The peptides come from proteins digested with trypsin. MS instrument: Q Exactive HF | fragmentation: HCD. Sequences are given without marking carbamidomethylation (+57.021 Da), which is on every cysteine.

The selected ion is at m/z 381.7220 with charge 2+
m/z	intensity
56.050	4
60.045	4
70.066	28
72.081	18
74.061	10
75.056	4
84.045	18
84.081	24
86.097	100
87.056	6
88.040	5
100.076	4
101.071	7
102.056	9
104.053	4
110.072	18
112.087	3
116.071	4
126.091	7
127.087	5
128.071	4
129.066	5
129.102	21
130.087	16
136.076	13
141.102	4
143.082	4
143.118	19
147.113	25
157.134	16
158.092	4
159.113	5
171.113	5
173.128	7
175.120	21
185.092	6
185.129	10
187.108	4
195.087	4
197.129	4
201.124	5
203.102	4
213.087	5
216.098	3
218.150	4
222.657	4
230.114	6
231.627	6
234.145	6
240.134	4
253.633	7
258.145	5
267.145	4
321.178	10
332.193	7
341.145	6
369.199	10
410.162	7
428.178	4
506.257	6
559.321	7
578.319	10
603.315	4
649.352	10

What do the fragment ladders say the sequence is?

Precursor: m/z 381.7220; charge: 2+; neutral mass: 761.429 Da.

y series, C-terminal end first, starting from the mass of water plus a proton (19.018):
y1 147.113: +128.095 = K
y2 234.145: +87.032 = S
y3 321.178: +87.033 = S
y? 578.319: +257.141 = possibly E + K, or R + T (order not shown)
y? 649.352: +71.033 = A
Interval from the last y ion to the full peptide (MH+): 113.08 = L/I

Reading, N- to C-terminus: LA<257.141>SSK (unresolved stretches are given as masses). Mass does not tell L from I, so L stands for either.

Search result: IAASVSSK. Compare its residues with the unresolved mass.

257.141 Da is ASV, whose residues add up to 257.138.
Its calculated mass is 761.428 Da, and the precursor gives 761.429.

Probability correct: 0.98
Annotation:
* 60.045 = imm. S
* 72.081 = imm. V
* 84.081 = imm. K-17
* 86.097 = imm. L/I
* 129.102 = y1-18
* 130.087 = y1-17
* 147.113 = y1
* 157.134 = a2
* 185.129 = b2
* 230.114 = AAS internal
* 234.145 = y2
* 240.134 = ASV-18 internal
* 258.145 = ASV internal
* 321.178 = y3
* 578.319 = y6
* 649.352 = y7